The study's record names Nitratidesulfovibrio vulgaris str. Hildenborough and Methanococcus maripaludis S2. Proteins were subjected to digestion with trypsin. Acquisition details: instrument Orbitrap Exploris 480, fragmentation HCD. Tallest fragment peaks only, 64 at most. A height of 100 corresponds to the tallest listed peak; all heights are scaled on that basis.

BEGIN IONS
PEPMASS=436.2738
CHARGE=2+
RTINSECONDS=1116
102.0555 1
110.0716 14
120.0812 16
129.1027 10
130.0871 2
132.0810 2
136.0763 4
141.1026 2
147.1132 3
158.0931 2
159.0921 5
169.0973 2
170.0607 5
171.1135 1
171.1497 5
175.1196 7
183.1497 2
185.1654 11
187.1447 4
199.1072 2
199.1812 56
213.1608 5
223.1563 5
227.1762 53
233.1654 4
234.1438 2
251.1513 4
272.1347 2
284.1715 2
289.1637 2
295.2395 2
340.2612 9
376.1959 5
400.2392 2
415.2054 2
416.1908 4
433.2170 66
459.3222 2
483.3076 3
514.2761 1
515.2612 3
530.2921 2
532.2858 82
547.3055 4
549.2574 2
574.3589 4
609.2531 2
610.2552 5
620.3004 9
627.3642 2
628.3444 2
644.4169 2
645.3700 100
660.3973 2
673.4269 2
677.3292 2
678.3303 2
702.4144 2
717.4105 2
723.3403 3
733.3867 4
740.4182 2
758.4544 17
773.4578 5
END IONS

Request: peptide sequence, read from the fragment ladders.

Precursor m/z 436.2738, charge 2+, neutral mass 870.533 Da.

y ions: C-terminus first, starting mass water plus a proton (19.018):
y1 175.1196: +156.1018 = R
y 289.1637: +114.0441 = maybe N, or G + G
y 376.1959: +87.0322 = S
y 433.2170: +57.0211 = G
y 532.2858: +99.0688 = V
y 645.3700: +113.0842 = L/I
y 758.4544: +113.0844 = L/I
Between the last y ion and the whole peptide (MH+): 113.09 = L/I

b ions: N-terminus first, starting mass one proton (1.007):
b2 227.1762: +226.1689 = maybe L/I + L/I
b3 340.2612: +113.0850 = L/I

Partial sequence: LLLVGS[114.0441]R. L stands for leucine or isoleucine, which have the same mass.

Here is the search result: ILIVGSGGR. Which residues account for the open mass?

114.0441 Da is GG, whose residues add up to 114.043.
Calculated mass 870.529 Da; observed 870.533 Da.

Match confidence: firm, 99%
Fragment matches:
y7 645.3700
y6 532.2858
y5 433.2170
a2 199.1812
b2 227.1762
y8 758.4544
int IV-CO 185.1654
b3 340.2612
y1 175.1196
int IV 213.1608
y4 376.1959
y5-NH3 416.1908
y6-NH3 515.2612
y1-NH3 158.0931
y7-NH3 628.3444
y3 289.1637
y3-NH3 272.1347
y7-H2O 627.3642
y5-H2O 415.2054
y6-H2O 514.2761